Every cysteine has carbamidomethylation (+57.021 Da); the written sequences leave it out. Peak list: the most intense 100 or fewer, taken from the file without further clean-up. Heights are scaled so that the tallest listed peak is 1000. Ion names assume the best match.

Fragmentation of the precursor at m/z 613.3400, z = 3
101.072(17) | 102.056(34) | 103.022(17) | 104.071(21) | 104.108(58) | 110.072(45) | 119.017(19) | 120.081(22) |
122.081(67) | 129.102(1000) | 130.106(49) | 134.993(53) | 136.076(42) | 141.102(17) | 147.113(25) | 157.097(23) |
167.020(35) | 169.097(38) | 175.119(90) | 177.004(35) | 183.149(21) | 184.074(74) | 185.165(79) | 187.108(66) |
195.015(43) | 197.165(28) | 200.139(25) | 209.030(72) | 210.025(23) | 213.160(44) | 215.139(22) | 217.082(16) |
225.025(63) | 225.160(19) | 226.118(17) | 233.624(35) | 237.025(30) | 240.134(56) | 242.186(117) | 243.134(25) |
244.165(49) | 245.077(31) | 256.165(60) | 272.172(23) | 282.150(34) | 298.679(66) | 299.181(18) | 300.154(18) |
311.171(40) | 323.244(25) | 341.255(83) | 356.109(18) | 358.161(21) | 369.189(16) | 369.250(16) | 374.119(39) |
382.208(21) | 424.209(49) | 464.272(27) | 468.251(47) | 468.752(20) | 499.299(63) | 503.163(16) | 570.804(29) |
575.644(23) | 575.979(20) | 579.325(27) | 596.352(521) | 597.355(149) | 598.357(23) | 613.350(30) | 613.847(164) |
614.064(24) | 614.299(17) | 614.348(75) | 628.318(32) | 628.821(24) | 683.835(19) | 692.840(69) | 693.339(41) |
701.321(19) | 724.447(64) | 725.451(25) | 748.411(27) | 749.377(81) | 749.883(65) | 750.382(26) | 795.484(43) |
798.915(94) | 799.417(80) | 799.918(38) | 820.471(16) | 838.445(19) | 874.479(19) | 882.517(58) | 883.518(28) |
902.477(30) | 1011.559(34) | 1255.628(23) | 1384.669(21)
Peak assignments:
175.119 → y1 +R
499.299 → y4 +PQV
596.352 → y5 +P
298.679 → y5++
724.447 → y6 +K
795.484 → y7 +A
882.517 → y8 +S
1011.559 → y9 +E
570.804 → y10++ +E
1255.628 → y11 +D
628.318 → y11++
1384.669 → y12 +E
692.840 → y12++
749.377 → y13++ +I
798.915 → y14++ +V
575.644 → y15+++ +K
242.186 → b2 +LK
341.255 → b3 +V
579.325 → y5-NH3
683.835 → y12-H2O++
225.160 → b2-NH3
323.244 → b3-H2O
356.109 → internal-EDE-H2O
358.161 → internal-IED
374.119 → internal-EDE
503.163 → internal-EDEE
101.072 → imm(Q)
102.056 → imm(E)
299.181 → y5++ M+1
575.979 → y15+++ M+1
597.355 → y5 M+1
598.357 → y5 M+2
628.821 → y11++ M+1
693.339 → y12++ M+1
725.451 → y6 M+1
749.883 → y13++ M+1
750.382 → y13++ M+2
799.417 → y14++ M+1
799.918 → y14++ M+2
883.518 → y8 M+1
Candidates, best first: {"LKVIEDEESAKPPQVR": "very strong"}
Calculated mass: 1836.9945 Da; Precursor mass error: +2.0 ppm; Share of listed intensity explained: 42%; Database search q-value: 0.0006; Stretches of unproven order: P13-V15

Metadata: The biological material was derived from Macrostomum lignano. Conditions of this sample: strain: DV1. Digestion enzyme: trypsin. How were the spectra acquired? On Q Exactive, using HCD.